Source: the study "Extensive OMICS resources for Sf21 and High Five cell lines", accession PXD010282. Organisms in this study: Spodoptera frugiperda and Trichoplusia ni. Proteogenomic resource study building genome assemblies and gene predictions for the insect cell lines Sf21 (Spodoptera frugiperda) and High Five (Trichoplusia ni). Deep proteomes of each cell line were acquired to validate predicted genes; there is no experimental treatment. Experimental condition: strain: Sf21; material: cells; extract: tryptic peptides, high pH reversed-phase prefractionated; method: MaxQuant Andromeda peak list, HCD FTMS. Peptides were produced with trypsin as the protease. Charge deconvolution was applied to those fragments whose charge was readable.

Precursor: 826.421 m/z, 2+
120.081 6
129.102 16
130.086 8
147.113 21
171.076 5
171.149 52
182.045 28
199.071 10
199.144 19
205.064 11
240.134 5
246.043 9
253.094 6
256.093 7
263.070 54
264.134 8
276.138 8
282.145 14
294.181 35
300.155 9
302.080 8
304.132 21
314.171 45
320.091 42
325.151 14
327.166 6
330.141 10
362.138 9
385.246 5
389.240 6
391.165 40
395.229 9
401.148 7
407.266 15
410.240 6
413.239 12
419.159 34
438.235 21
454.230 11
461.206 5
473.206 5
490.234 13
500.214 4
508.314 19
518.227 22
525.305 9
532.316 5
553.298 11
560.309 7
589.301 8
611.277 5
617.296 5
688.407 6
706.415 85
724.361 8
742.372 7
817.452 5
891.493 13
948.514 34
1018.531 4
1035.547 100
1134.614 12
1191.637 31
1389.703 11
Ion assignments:
ion	m/z
imm(F)	120.08
y1-H2O	129.10
y1-NH3	130.09
y1	147.11
a2	171.15
b2	199.14
M[Oxidation]G internal	205.06
DM[Oxidation] internal	263.07
PTT-H2O internal	282.15
y2	294.18
PTT internal	300.16
M[Oxidation]GV internal	304.13
b3	314.17
DM[Oxidation]G internal	320.09
QPT internal	327.17
SGGQ internal	330.14
VDM[Oxidation] internal	362.14
M[Oxidation]GVS internal	391.17
y3	407.27
PTTL internal	413.24
VDM[Oxidation]G internal	419.16
b5-CH4SO	454.23
b4	461.21
a5	490.23
b5-H2O	500.21
y4	508.31
b5	518.23
b6-CH4SO	553.30
PTTLF internal	560.31
a6	589.30
b6	617.30
y6-H2O	688.41
y6	706.42
y7-NH3	817.45
y8	891.49
y9	948.51
y10	1035.55
y11	1134.61
y12	1191.64
y14-CH4SO	1389.70
Suggested sequence: VVDM[Oxidation]GVSGGQPTTLFK
Match confidence: 99%
Modifications: oxidation on M4
Theoretical neutral mass: 1650.8287 Da
Share of listed intensity explained: 81%
Bonds covered: 12 of 15
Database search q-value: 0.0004
Precursor neutral mass: 1650.827 Da